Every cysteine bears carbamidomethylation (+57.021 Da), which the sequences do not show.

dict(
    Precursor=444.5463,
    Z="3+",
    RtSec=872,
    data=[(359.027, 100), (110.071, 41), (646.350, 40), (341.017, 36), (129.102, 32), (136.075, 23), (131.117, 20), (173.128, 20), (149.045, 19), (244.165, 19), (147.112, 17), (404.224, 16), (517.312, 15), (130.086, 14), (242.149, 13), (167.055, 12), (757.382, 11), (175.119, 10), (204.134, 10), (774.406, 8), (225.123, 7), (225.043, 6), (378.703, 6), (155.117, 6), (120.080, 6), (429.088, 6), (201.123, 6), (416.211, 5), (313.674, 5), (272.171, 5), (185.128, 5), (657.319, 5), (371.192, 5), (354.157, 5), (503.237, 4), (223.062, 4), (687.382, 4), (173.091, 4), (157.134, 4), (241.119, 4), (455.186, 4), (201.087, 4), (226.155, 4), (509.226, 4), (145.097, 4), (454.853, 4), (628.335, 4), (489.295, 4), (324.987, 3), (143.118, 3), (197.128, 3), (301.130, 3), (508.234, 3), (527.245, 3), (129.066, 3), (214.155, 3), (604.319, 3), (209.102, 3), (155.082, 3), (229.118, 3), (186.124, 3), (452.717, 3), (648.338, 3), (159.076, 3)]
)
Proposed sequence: KGDLQDMQPDGK
Conf.: 0.90
Mods: none
Precursor error: -1.2 ppm
Intensity explained: 14%
Backbone bonds with an ion: 5 of 11
Peak labels: y1-H2O at 129.102; y1-NH3 at 130.086; y1 at 147.112; b2 at 186.124; y2 at 204.134; y4 at 416.211; y5-NH3 at 527.245; b6 at 657.319

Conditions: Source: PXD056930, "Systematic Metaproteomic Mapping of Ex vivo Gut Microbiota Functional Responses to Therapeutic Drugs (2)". The sample: organism: human gut metagenome; material: feces (ex vivo cultured gut microbiota). The proteins underwent trypsin digestion. The spectra come from Orbitrap Exploris 480, and fragmentation was by HCD.